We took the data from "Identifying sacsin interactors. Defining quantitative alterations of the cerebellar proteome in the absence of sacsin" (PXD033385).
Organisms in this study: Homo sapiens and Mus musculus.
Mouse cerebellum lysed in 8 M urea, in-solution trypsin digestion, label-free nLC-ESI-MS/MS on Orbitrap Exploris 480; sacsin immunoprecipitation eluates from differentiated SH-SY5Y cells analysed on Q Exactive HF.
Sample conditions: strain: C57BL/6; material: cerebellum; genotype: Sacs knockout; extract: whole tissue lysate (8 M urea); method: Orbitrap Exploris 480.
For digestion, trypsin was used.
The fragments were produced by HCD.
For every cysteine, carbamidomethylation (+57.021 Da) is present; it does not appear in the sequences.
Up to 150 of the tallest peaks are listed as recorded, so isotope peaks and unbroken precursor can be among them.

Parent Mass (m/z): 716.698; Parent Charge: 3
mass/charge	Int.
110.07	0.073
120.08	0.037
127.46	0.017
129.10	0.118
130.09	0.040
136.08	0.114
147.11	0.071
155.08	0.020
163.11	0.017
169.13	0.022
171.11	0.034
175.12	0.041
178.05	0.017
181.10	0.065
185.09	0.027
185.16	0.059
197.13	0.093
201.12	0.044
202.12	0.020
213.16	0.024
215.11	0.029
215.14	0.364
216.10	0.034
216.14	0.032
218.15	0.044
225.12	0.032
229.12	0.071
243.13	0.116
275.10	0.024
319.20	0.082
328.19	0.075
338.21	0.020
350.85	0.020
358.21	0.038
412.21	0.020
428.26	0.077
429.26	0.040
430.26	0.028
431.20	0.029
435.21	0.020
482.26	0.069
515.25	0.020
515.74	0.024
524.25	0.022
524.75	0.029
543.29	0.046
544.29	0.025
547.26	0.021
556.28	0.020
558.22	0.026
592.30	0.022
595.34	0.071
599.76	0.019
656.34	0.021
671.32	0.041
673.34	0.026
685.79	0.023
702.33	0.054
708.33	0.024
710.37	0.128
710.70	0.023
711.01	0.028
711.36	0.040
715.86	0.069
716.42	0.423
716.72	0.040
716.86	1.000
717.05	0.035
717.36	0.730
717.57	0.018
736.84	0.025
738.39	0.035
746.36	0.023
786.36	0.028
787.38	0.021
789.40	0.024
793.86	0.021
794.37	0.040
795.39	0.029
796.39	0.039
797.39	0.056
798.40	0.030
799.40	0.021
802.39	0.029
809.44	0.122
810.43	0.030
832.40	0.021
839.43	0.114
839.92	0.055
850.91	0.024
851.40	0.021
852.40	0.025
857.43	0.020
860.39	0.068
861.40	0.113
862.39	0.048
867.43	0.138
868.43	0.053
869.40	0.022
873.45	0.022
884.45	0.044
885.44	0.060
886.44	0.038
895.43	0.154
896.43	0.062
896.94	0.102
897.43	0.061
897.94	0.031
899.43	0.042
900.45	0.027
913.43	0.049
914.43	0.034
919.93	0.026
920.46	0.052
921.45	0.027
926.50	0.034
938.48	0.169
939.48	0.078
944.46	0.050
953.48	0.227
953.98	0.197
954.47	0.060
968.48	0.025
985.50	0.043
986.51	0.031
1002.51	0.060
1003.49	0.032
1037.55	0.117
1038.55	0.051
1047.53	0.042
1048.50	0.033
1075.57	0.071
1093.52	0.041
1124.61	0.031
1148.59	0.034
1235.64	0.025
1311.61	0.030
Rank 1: EILDS[Formyl]RGNPTVEVDLYTAK (confidence 75%) / EILDSRGNPT[Formyl]VEVDLYTAK (confidence 10%)
Same sequence; the site is what is uncertain.
Fragment annotation (top candidate):
y1: 147.11
y2: 218.15
y3: 319.20
y4: 482.26
y5: 595.34
y6: 710.37
y7: 809.44
y8: 938.48
y9: 1037.55
y11: 1235.64
y15 2+: 839.43
y16 2+: 896.94
y17 2+: 953.48
b2: 243.13
b7: 799.40
b8: 913.43
b10 2+: 556.28
y1-H2O: 129.10
y1-NH3: 130.09
y2-NH3: 201.12
y8-H2O: 920.46
y8-NH3: 921.45
y17-H2O 2+: 944.46
b2-H2O: 225.12
b3-H2O: 338.21
b8-H2O: 895.43
b10-H2O: 1093.52
b10-H2O 2+: 547.26
b13-NH3 2+: 711.36
a2: 215.14
a8: 885.44
precursor-H2O 3+: 710.70
precursor-NH3 3+: 711.01
int. LD: 229.12
int. VEV: 328.19
Y immonium: 136.08
a2 13C: 216.14
a8 13C: 886.44
b8-H2O 13C: 896.43
y16 2+ 13C: 897.43
y16 2+ 13C2: 897.94
b8 13C: 914.43
y8 13C: 939.48
y17 2+ 13C: 953.98
y17 2+ 13C2: 954.47
y9 13C: 1038.55